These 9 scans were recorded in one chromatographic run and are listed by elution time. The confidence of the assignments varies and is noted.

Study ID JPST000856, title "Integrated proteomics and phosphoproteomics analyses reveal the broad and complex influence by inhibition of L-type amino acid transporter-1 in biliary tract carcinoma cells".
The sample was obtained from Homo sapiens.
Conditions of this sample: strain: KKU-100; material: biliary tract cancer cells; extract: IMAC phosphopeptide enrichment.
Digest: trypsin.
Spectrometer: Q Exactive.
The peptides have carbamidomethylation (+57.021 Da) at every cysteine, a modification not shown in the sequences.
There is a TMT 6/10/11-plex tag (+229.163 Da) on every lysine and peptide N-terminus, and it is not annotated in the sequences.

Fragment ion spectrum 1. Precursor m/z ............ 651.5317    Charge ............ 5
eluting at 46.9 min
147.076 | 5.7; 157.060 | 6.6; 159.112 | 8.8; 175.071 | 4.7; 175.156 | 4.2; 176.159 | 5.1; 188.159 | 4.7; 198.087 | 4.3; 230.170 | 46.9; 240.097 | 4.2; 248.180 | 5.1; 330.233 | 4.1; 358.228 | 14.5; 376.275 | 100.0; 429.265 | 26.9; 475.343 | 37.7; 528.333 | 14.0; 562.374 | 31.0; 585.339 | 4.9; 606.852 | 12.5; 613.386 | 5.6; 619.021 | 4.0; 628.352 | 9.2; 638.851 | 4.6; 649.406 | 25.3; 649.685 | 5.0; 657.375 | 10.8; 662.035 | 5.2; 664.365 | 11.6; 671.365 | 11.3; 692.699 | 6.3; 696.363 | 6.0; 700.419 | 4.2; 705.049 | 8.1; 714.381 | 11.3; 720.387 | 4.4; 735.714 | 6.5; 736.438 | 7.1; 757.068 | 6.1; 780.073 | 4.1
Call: QAVEM[Oxidation]KN[Deamidated]DKS[Phospho]EEEQSSSSVK (medium); alternatively QAVEM[Oxidation]KNDKSEEEQS[Phospho]SSSVK isolated at M+1 (very low)
What each peak is, assuming the first:
- y1+, 376.275
- tag ion, 230.170
- y2+, 475.343
- y3+, 562.374
- b2+, 429.265
- y4+, 649.406
- b1+, 358.228
- b3+, 528.333
- b4+, 657.375
- y5+, 736.438
- internal-SS-H2O, 157.060
- b8++, 696.363
- internal-SS-CO, 147.076
- internal-SS, 175.071
- b7++, 638.851
- a1+, 330.233

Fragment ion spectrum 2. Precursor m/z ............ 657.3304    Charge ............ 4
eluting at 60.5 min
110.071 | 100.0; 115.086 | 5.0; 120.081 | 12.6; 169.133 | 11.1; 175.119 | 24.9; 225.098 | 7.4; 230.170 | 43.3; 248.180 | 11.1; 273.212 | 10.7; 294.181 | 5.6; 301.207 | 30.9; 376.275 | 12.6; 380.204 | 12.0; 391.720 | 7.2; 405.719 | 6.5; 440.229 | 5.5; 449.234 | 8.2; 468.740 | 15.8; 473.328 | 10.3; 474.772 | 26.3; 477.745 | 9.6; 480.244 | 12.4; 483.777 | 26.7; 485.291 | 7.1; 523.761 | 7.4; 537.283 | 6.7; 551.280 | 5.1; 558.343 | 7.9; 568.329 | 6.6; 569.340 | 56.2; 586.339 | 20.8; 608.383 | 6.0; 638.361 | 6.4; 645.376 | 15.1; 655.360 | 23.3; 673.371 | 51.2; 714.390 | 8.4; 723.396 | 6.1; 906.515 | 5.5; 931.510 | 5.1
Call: APSTSHSGFPPVAN[Deamidated]GPRS[Phospho]PPSLR (fairly high)
PTMs: deamidation on N14 and phosphorylation on S18
Formula: C109[13C]4H178N32[15N]O37P
What each peak is:
- immonium H, 110.071
- y5+, 569.340
- b5+, 673.371
- tag ion, 230.170
- b1+, 301.207
- y9-H3PO4++, 474.772
- y1+, 175.119
- b5-H2O+, 655.360
- b4+, 586.339
- b8-H2O++, 468.740
- a5+, 645.376
- immonium F, 120.081
- internal-PPVAN[Deamidated], 480.244
- a1+, 273.212
- b8++, 477.745
- y14-H3PO4++, 714.390
- b7++, 449.234
- a4+, 558.343
- internal-SH, 225.098
- y9++, 523.761
- b3+, 485.291
- b4-H2O+, 568.329
- b6++, 405.719
- y6-H3PO4+, 638.361
- internal-PPV, 294.181
- b7-H2O++, 440.229
- b9++, 551.280

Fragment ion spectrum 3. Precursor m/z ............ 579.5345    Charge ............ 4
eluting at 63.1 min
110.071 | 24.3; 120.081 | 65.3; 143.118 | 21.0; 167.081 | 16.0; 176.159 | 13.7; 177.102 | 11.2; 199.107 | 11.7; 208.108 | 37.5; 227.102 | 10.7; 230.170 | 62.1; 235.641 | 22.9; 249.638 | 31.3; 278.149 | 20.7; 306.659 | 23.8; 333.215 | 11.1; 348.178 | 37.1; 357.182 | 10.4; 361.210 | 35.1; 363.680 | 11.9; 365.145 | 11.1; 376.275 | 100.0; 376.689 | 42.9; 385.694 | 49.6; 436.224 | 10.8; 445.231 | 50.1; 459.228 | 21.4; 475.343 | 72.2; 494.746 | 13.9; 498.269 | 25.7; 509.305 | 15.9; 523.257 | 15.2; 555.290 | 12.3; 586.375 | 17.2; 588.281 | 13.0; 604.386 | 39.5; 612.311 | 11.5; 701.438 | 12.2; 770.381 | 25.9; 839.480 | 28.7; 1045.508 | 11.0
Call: MHGGTGFAGIDSSS[Phospho]PEVK (low); alternatively MHGGTGFAGIDS[Phospho]SSPEVK (very low); alternatively MHGGTGFAGIDSS[Phospho]SPEVK (very low)
What each peak is, assuming the first:
- y1+, 376.275
- y2+, 475.343
- immonium F, 120.081
- tag ion, 230.170
- b6++, 385.694
- b6-H2O++, 376.689
- y3+, 604.386
- b5-H2O++, 348.178
- b1+, 361.210
- b2++, 249.638
- b6+, 770.381
- b2+, 498.269
- immonium H, 110.071
- b4++, 306.659
- b7++, 459.228
- b3++, 278.149
- y3-H2O+, 586.375
- b9++, 523.257
- b8++, 494.746
- b3+, 555.290
- y4+, 701.438
- internal-PE-CO, 199.107
- b4+, 612.311
- a1+, 333.215
- b9+, 1045.508
- internal-PE, 227.102
- b5++, 357.182

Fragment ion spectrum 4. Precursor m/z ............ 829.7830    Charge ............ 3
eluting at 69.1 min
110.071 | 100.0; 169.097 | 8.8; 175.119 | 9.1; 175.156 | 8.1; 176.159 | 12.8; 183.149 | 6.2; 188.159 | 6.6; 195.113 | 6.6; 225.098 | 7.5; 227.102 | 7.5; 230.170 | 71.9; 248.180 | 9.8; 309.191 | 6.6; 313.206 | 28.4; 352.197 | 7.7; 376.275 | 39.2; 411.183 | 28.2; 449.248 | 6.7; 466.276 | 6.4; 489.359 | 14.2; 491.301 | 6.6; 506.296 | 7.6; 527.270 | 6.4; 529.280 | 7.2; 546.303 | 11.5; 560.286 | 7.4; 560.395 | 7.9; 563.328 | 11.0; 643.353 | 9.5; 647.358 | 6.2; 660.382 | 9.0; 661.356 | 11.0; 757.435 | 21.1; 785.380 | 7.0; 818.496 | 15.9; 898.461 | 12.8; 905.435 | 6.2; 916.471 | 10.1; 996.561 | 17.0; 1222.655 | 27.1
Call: T[Phospho]PPPTLHLVPEPAAPPPPPPR (high)
PTMs: phosphorylation on T1
Formula: C111[13C]4H181N27[15N]O31P
What each peak is:
- immonium H, 110.071
- tag ion, 230.170
- b1+, 411.183
- y12+, 1222.655
- y7+, 757.435
- y10+, 996.561
- b6-H3PO4+, 818.496
- b6-H2O+, 898.461
- y5-NH3+, 546.303
- y5+, 563.328
- b6+, 916.471
- y6-NH3+, 643.353
- y1+, 175.119
- y6+, 660.382
- internal-PA, 169.097
- y3-NH3+, 352.197
- internal-PPPTL, 506.296
- internal-PE, 227.102
- b5-H2O+, 785.380
- y4-NH3+, 449.248
- internal-PP, 195.113
- b7++, 527.270
- y4+, 466.276

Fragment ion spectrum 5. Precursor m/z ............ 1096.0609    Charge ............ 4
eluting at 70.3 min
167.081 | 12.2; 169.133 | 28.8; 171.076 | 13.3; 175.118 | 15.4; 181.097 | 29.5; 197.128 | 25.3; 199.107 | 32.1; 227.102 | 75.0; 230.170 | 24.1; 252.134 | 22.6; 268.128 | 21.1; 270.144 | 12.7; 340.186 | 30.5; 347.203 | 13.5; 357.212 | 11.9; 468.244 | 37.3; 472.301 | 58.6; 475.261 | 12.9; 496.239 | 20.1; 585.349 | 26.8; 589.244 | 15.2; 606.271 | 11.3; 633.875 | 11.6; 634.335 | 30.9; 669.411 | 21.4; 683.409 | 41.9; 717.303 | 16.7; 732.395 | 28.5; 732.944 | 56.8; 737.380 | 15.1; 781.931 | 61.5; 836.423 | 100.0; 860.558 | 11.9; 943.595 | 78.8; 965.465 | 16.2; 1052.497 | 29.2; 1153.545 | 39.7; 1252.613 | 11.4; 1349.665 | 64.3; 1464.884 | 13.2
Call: SSVKT[Phospho]PETVVPAAPELQPSTSTDQPVTPEPTS[Phospho]RATR isolated at M+1 (very low); alternatively SSVKT[Phospho]PETVVPAAPELQPSTSTDQPVT[Phospho]PEPTSRATR isolated at M+1 (very low); alternatively SSVKT[Phospho]PETVVPAAPELQPSTSTDQPVTPEPT[Phospho]SRATR isolated at M+1 (very low); alternatively SSVKT[Phospho]PETVVPAAPELQPS[Phospho]TSTDQPVTPEPTSRATR isolated at M+1 (very low)
What each peak is, assuming the first:
- b5-H3PO4+, 943.595
- b5-H3PO4++, 472.301
- b7++, 634.335
- b7-H3PO4++, 585.349
- tag ion, 230.170
- y1+, 175.118
- y3+, 347.203
- b4+, 860.558

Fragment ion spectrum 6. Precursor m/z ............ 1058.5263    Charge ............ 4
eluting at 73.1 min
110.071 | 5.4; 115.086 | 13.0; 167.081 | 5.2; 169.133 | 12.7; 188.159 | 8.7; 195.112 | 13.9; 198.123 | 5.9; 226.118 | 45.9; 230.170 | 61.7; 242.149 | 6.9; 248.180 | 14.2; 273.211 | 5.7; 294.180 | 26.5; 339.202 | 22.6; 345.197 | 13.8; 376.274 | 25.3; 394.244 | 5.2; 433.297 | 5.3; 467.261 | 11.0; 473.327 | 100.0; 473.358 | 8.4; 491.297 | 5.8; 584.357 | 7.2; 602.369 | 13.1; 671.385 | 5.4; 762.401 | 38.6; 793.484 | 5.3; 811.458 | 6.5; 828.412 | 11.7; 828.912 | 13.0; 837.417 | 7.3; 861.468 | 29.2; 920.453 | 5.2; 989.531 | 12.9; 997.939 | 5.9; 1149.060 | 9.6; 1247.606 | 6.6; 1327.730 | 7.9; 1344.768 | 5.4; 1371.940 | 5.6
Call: DSS[Phospho]TSYTETKDPSSGQEVATPPVPQLQVCEPK isolated at M+1 (very low); alternatively DSSTS[Phospho]YTETKDPSSGQEVATPPVPQLQVCEPK isolated at M+1 (very low); alternatively DS[Phospho]STSYTETKDPSSGQEVATPPVPQLQVCEPK isolated at M+1 (very low); alternatively DSST[Phospho]SYTETKDPSSGQEVATPPVPQLQVCEPK isolated at M+1 (very low)
What each peak is, assuming the first:
- y2+, 473.327
- tag ion, 230.170
- internal-PQ, 226.118
- y4+, 762.401
- y5+, 861.468
- internal-PPV, 294.180
- y1+, 376.274
- internal-PQL, 339.202
- internal-PP, 195.112
- b1+, 345.197
- y3+, 602.369
- b11-H3PO4++ M+1, 828.912
- y6+, 989.531
- b11-H3PO4++, 828.412
- internal-PQLQ, 467.261
- y9+, 1327.730
- y3-H2O+, 584.357
- internal-QL, 242.149
- internal-PQ-CO, 198.123
- b13-H3PO4++, 920.453

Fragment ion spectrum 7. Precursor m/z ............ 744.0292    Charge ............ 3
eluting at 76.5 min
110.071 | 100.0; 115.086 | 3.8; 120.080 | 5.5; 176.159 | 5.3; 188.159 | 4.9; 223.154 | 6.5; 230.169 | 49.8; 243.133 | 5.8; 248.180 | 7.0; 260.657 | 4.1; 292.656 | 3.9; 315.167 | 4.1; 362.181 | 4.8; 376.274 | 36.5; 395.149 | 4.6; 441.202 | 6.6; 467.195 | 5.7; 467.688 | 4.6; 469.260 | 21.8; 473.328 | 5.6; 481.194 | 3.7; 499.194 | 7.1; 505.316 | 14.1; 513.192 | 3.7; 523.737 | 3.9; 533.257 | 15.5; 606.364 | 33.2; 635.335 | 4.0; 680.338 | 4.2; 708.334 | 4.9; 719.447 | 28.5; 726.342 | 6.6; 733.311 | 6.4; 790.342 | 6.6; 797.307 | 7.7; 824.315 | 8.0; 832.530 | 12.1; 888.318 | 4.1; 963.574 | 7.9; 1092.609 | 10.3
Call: M[Oxidation]SS[Phospho]PCHIEMILTEK (medium); alternatively M[Oxidation]S[Phospho]SPCHIEMILTEK (very low)
What each peak is, assuming the first:
- immonium H, 110.071
- tag ion, 230.169
- y1+, 376.274
- y3+, 606.364
- y4+, 719.447
- b3-H3PO4+, 533.257
- y2+, 505.316
- y5+, 832.530
- y7+, 1092.609
- b5-CH4SO+, 824.315
- y6+, 963.574
- b5-H3PO4+, 790.342
- internal-IE, 243.133
- internal-PCH, 395.149
- b5+, 888.318
- b6++, 513.192

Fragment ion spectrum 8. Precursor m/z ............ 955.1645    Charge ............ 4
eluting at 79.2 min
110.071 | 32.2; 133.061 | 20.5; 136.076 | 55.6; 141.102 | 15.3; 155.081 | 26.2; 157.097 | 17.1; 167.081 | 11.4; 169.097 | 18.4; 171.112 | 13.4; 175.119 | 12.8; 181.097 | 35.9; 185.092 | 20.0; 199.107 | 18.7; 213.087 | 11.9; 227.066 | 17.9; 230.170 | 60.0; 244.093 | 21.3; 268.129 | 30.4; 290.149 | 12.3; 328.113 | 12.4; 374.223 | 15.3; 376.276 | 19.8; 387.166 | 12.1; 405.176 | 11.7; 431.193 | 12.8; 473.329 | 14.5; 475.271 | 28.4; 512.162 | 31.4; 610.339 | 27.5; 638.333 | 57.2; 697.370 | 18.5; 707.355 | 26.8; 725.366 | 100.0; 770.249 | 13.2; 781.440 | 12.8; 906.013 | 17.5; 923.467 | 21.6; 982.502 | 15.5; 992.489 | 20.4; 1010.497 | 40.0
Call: GSTYSPTSPGYSPTSPTYSLTSPAIS[Phospho]PDDSDEEN isolated at M+1 (very low); alternatively GSTYSPTSPGYSPTSPTYSLTSPAISPDDS[Phospho]DEEN isolated at M+1 (very low); alternatively GSTYSPTSPGYS[Phospho]PTSPTYSLTSPAISPDDSDEEN isolated at M+1 (very low); alternatively GSTYSPTSPGYSPTSPTYSLTS[Phospho]PAISPDDSDEEN isolated at M+1 (very low)
What each peak is, assuming the first:
- b5+, 725.366
- tag ion, 230.170
- b4+, 638.333
- immonium Y, 136.076
- b8+, 1010.497
- internal-PT-H2O, 181.097
- b3+, 475.271
- a4+, 610.339
- b5-H2O+, 707.355
- internal-PG, 155.081
- b7+, 923.467
- y2-H2O+, 244.093
- y1+, 133.061
- b8-H2O+, 992.489
- internal-SP, 185.092
- internal-PT, 199.107
- a5+, 697.370
- internal-PA, 169.097
- internal-SP-CO, 157.097
- a8+, 982.502
- internal-PA-CO, 141.102
- b2+, 374.223
- internal-PT-CO, 171.112
- internal-PDD, 328.113
- internal-PD, 213.087
- internal-SPGY, 405.176
- internal-SP-H2O, 167.081

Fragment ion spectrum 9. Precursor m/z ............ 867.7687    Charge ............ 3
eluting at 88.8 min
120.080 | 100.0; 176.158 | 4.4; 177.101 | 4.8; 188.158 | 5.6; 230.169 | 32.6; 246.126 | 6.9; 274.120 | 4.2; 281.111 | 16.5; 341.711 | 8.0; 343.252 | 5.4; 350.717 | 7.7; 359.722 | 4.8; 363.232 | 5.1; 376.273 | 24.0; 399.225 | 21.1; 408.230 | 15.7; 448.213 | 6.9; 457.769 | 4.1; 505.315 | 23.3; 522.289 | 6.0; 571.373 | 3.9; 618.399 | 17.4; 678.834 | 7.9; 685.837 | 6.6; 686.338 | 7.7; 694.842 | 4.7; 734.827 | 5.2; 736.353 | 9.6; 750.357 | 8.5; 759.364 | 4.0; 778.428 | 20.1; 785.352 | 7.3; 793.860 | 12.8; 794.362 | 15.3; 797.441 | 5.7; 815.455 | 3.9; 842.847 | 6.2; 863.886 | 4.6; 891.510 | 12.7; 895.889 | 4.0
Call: LNRSN[Deamidated]S[Phospho]ELEDEILCLEK (fairly high)
PTMs: deamidation on N5 and phosphorylation on S6
Formula: C101[13C]8H184N25[15N]2O41PS
What each peak is:
- tag ion, 230.169
- y1+, 376.273
- y2+, 505.315
- b5-H2O++, 399.225
- y4+, 778.428
- y3+, 618.399
- b5++, 408.230
- y5+, 891.510
- b11-H3PO4++, 750.357
- b4-H2O++, 341.711
- b4++, 350.717
- b10-H3PO4++ M+1, 686.338
- b10-H3PO4++, 685.837
- b5-H2O+, 797.441
- b1+, 343.252
- b10++, 734.827
- b5+, 815.455